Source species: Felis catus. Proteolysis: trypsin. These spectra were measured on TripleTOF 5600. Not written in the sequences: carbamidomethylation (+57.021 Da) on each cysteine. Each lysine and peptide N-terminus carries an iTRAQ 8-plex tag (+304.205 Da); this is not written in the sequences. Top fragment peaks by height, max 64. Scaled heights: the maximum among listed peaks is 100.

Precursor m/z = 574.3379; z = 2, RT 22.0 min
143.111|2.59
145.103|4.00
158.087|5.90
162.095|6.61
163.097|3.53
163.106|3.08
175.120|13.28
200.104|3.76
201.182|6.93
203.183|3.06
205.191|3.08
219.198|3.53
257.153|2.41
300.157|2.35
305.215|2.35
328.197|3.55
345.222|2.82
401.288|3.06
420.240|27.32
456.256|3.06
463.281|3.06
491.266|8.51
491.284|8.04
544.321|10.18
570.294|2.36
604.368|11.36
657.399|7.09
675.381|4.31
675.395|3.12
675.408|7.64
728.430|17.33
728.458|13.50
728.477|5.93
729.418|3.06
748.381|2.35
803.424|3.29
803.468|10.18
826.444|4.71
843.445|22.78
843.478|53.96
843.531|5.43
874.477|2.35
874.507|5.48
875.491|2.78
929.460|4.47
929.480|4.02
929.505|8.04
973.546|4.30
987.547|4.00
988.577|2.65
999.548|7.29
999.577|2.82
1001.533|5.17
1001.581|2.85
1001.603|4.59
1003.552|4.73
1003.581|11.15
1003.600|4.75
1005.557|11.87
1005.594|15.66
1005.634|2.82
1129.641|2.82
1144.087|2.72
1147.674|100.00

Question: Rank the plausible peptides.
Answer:
1) DAIAQAVR (confidence 0.99)

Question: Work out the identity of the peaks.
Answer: 175.12: y1; 345.22: y3; 544.32: y5; 657.40: y6; 728.43: y7; 420.24: b1; 491.28: b2; 604.37: b3; 675.40: b4; 803.47: b5; 874.51: b6; 973.55: b7; 328.20: y3-NH3; 456.26: y4-NH3; 463.28: a2; 1147.67: precursor; 305.22: cleaved tag

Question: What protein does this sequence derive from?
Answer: Transketolase (TKT, A0ABI7YVR3), residues 673 to 680.

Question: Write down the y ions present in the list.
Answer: y1, y3, y5, y6 and y7.